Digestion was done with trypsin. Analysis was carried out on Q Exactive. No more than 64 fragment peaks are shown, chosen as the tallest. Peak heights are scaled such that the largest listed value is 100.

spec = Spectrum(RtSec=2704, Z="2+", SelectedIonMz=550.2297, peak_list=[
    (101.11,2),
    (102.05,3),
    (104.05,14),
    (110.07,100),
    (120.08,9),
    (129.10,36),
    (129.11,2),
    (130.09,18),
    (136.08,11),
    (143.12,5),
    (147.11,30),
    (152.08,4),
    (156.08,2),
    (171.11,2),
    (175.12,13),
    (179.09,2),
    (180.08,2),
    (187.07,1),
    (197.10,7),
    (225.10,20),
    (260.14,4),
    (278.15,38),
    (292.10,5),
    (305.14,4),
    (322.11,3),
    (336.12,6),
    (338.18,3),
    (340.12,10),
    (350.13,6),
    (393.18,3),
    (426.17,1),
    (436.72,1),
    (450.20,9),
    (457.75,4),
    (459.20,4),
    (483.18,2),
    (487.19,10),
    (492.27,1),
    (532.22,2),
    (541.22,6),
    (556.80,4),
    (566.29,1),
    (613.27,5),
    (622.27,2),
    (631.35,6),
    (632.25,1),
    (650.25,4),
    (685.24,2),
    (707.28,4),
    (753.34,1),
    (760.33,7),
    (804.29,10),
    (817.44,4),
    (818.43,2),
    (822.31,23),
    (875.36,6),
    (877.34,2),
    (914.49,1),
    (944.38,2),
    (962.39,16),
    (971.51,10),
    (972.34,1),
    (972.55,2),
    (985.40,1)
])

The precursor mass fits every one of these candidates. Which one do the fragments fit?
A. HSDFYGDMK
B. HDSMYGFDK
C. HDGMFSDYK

A, that is, HSDFYGDMK.

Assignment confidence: 99%
Labelled peaks:
mz,ion
101.11,Imm-K
104.05,Imm-M
110.07,Imm-H
120.08,Imm-F
129.10,y1-H2O
130.09,y1-NH3
136.08,Imm-Y
147.11,y1
197.10,a2
225.10,b2
260.14,y2-H2O
278.15,y2
322.11,b3-H2O
336.12,internal YGD
340.12,b3
350.13,internal SDF
393.18,y3
426.17,internal DFY
450.20,y4
459.20,a4
483.18,internal DFYG
487.19,b4
541.22,precursor-H2O^2+
613.27,y5
632.25,b5-H2O
650.25,b5
707.28,b6
760.33,y6
804.29,b7-H2O
822.31,b7
875.36,y7
944.38,y8-H2O
962.39,y8